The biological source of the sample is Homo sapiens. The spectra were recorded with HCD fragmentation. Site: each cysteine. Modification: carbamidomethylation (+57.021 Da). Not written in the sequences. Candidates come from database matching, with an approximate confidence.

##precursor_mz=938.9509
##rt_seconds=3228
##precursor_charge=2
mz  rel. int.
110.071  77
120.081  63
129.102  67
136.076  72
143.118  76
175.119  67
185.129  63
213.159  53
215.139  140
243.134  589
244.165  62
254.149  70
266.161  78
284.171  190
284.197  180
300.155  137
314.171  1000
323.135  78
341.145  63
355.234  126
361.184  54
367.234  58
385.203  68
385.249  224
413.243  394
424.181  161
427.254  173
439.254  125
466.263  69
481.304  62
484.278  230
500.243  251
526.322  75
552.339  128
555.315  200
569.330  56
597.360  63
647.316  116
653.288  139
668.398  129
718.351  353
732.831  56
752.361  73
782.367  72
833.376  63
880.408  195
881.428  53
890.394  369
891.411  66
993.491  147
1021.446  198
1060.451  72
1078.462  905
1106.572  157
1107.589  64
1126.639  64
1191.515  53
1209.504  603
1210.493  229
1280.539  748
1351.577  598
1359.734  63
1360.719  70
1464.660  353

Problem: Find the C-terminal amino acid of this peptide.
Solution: Lysine (K).

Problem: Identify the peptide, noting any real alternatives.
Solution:
1) LEAVLAAMGMGDAFSEHK	0.99

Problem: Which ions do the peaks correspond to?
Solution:
m/z 110.071: imm H
m/z 120.081: imm F
m/z 129.102: y(1)-H2O
m/z 185.129: internal LA
m/z 213.159: internal VL
m/z 215.139: a(2)
m/z 243.134: b(2)
m/z 266.161: y(2)-H2O
m/z 284.171: y(2)
m/z 284.197: internal AVL
m/z 300.155: internal EAV
m/z 314.171: b(3)
m/z 355.234: internal AVLA
m/z 413.243: b(4)
m/z 500.243: y(4)
m/z 526.322: b(5)
m/z 597.360: b(6)
m/z 647.316: y(5)
m/z 668.398: b(7)
m/z 718.351: y(6)
m/z 732.831: y(14)²⁺
m/z 782.367: y(15)²⁺
m/z 833.376: y(7)
m/z 890.394: y(8)
m/z 1021.446: y(9)
m/z 1060.451: y(10)-H2O
m/z 1078.462: y(10)
m/z 1209.504: y(11)
m/z 1280.539: y(12)
m/z 1351.577: y(13)

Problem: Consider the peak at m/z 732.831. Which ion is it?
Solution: m/z: 732.831 | Ion: y(14)²⁺ | Description: the last 14 residues (LAAMGMGDAFSEHK), charge 2+

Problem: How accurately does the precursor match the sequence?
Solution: With a calculated m/z of 938.9502, the error comes to +0.7 ppm.

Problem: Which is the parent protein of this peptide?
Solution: Serpin B13 (SERPINB13, Q9UIV8), residues 296 to 313.

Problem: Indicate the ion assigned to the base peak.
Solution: The ion at m/z 314.171 is b(3), corresponding to the first 3 residues (LEA), charge 1+.